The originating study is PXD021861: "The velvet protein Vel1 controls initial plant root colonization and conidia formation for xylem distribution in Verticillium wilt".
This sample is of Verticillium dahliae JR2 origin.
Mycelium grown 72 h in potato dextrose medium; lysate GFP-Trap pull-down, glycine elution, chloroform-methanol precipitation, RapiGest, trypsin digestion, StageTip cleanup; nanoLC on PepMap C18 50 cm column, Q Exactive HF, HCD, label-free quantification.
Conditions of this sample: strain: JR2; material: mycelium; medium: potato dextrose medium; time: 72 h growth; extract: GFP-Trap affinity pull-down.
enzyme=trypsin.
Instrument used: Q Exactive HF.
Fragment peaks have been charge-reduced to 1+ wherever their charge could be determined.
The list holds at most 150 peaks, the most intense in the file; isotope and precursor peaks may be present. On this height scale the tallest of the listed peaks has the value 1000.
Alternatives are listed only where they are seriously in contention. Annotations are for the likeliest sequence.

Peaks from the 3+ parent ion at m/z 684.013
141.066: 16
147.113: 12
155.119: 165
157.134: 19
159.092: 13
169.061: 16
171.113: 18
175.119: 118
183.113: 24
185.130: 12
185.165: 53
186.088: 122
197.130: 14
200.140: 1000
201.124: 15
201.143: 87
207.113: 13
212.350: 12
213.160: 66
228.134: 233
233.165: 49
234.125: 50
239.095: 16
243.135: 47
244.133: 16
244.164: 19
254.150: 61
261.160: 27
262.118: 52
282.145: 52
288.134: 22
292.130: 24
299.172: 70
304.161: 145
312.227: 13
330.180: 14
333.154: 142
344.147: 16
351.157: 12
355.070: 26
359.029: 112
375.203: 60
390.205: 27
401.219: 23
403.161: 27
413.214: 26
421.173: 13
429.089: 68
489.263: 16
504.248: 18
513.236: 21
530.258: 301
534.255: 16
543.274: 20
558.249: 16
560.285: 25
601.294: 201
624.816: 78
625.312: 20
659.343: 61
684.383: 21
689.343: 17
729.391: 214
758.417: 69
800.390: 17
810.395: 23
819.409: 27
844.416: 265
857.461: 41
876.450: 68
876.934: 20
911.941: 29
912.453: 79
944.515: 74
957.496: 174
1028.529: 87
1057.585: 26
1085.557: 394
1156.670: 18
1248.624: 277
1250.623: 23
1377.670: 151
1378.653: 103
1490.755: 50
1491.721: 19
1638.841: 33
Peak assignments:
y1 +R 175.119
y2 +E 304.161
y4 +PE 530.258
y5 +A 601.294
y6 +K 729.391
y7 +D 844.416
y8 +I 957.496
y9 +A 1028.529
y10 +G 1085.557
y11 +Y 1248.624
y11^2+ 624.816
y12 +E 1377.670
y12^2+ 689.343
y13 +L 1490.755
y14^2+ +F 819.409
y16^2+ +AN 911.941
b2 +[Carbamidomethyl]-GL 228.134
b3 +A 299.172
b4 +N 413.214
b5 +F 560.285
y4-NH3 513.236
a2 200.140
LA-CO internal 157.134
LA internal 185.130
AN internal 186.088
FL-CO internal 233.165
NF-CO internal 234.125
LE internal 243.135
FL internal 261.160
NF internal 262.118
YGA internal 292.130
ANF internal 333.154
NFL internal 375.203
FLE internal 390.205
EYGA internal 421.173
NFLE internal 504.248
a2 isotope 201.143
Candidate: [Carbamidomethyl]-GLANFLEYGAIDKAPEER
Confidence in the match: 0.70
Measured neutral mass: 2049.017 Da